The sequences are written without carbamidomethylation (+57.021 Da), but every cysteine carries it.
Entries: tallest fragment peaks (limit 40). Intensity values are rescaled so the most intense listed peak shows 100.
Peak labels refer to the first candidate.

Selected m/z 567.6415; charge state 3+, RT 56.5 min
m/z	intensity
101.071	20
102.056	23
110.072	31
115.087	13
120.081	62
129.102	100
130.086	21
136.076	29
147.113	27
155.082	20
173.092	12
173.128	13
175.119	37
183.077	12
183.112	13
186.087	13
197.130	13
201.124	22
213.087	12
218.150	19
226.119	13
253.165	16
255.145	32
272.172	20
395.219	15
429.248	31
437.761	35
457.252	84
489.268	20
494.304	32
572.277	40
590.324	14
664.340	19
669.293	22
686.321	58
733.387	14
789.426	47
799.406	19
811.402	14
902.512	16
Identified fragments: 101.07 imm(Q), 102.06 imm(E), 120.08 imm(F), 175.12 y1, 186.09 internal GQ, 226.12 internal QP, 253.17 b2-NH3, 255.15 y2-NH3, 272.17 y2, 395.22 b6(2+), 457.25 y4, 572.28 y5, 669.29 y6-NH3, 686.32 y6, 789.43 b6, 799.41 y7, 902.51 b7
Matches:
  LRFKEDLLNN(+0.98)GQPR, high
Monoisotopic mass: 1699.9006 Da; Mass error: +1.2 ppm; Share of listed intensity explained: 50%; Bonds covered: 7 of 13; Protein: Palladin (PALLD, Q8WX93); Taxon: Homo sapiens; Measured neutral mass: 1699.903 Da

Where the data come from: The sample comes from Homo sapiens. Recorded for this sample: material: primary fibroblasts; treatment: untreated control; extract: nuclear protein fraction; method: LC-MS/MS Q Exactive, data-dependent, label-free. Digestion enzyme: trypsin. Fragmentation: HCD.